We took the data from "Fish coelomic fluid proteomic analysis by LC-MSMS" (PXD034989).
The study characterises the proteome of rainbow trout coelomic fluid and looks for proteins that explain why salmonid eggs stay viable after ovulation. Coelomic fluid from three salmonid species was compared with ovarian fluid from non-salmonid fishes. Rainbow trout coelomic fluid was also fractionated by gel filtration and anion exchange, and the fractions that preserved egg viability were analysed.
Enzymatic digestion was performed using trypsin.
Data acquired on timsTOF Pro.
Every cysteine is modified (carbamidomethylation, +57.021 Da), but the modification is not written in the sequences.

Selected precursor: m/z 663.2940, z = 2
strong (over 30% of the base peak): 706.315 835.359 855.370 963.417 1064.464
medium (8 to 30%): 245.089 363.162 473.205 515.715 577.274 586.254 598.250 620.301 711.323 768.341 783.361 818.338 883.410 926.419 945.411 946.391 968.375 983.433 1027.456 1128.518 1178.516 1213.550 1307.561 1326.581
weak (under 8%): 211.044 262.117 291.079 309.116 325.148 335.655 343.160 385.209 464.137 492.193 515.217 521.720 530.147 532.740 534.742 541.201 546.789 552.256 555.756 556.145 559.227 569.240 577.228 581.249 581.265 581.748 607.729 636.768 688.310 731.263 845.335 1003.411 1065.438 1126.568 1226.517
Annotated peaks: y4 577.274, y5 706.315, y6 835.359, y7 963.417, y8 1064.464, y8^2 532.740, y9 1178.516, b2 262.117, b3 363.162, y5-18 688.310, y6-17 818.338, y7-18 945.411, y7-17 946.391, y9-17^2 581.249, b2-17 245.089, y9-17^2 M+1 581.748
Matches:
- FNTQEECEIR (prob. 99%)
Calculated monoisotopic mass: 1324.5718 Da
Precursor mass error: +1.3 ppm
Intensity explained: 48%
Bonds covered: 6 of 9
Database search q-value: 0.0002
Order taken from the database: C7-R10